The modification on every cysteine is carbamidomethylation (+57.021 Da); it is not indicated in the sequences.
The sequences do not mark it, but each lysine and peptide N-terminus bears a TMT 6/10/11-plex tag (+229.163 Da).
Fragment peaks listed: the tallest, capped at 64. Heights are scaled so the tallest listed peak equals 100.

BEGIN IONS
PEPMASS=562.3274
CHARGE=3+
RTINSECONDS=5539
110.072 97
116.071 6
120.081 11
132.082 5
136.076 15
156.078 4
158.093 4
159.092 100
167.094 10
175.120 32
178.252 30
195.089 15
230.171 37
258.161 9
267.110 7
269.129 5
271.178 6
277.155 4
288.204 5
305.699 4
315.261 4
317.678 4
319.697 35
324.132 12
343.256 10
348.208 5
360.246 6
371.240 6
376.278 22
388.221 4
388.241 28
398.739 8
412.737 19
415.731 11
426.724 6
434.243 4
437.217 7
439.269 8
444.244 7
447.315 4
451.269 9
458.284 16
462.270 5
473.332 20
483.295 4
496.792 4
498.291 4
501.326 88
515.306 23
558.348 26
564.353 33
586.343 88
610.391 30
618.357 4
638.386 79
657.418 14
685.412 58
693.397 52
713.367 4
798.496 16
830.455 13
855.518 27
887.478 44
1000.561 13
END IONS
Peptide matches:
1. IDGAVLGHEIYLR: high, 99%
Molecular formula: C74[13C]4H126N19[15N]O21; Error: +5.5 ppm; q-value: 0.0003; Source protein: ATP-dependent helicase/deoxyribonuclease subunit B (addB, B8FXD8); Position in protein: 931-943; Organism: Desulfitobacterium hafniense; Stretches of unproven order: none
Ions assigned: 110.072 (imm(H)), 586.343 (b4), 685.412 (b5), 693.397 (y5), 887.478 (y7), 230.171 (intact tag), 564.353 (y4), 175.120 (y1), 855.518 (b7), 558.348 (a4), 515.306 (b3), 798.496 (b6), 458.284 (b2), 195.089 (internal-GH), 136.076 (imm(Y)), 657.418 (a5), 1000.561 (y8), 830.455 (y6), 324.132 (internal-GHE), 415.731 (y6(2+)), 343.256 (b1), 167.094 (internal-GH-CO), 451.269 (y3), 437.217 (internal-LGHE), 444.244 (y7(2+)), 267.110 (internal-HE), 271.178 (y2-NH3), 288.204 (y2), 277.155 (internal-IY), 158.093 (y1-NH3), 496.792 (b8(2+)), 434.243 (y3-NH3), 315.261 (a1)

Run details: Sample species: Desulfitobacterium hafniense DCB-2. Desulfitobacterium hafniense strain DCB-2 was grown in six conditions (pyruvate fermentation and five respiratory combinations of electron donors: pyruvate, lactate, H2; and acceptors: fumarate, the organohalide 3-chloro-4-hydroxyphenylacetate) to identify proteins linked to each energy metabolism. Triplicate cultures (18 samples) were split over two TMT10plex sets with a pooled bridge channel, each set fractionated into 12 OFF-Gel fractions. Sample conditions: strain: DCB-2; material: cells; extract: OFF-Gel peptide fraction; fraction: 05. Protease used: trypsin. Mass spectrometer Orbitrap Fusion Lumos, fragmentation HCD.